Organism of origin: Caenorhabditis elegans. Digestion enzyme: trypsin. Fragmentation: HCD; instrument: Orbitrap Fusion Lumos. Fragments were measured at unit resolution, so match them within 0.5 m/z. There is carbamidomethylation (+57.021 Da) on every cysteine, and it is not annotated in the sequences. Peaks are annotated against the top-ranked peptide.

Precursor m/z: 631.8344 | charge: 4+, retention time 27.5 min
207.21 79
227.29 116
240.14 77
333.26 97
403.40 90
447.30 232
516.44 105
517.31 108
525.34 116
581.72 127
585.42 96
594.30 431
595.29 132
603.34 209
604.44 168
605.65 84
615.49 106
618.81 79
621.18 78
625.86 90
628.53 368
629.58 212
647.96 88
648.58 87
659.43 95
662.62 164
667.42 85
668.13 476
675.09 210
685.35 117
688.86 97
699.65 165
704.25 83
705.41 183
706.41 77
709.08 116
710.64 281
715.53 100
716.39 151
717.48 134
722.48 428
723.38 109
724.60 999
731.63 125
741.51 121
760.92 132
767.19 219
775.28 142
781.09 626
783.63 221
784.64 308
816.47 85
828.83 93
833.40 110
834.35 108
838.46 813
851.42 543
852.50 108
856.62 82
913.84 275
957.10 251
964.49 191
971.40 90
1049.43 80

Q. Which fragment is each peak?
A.
mz,ion
333.26,y3
447.30,y4
525.34,b9++
594.30,y5
595.29,y5 iso1
668.13,b12++
688.86,y12++
715.53,b13-H2O++
722.48,y6
723.38,y6 iso1
724.60,b13++
781.09,b14++
833.40,y7-H2O
851.42,y7
852.50,y7 iso1
957.10,b17-H2O++
964.49,y8
1049.43,b9

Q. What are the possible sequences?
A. YTERQKTAAVDALLIEQFNTGR (confidence 99%)

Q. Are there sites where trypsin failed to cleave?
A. It contains 2, located after R4 and K6.

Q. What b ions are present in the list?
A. b9, b12, b13 and b14.

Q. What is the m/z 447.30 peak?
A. Identity of m/z 447.30: y4 - the last 4 residues (NTGR), charge 1+.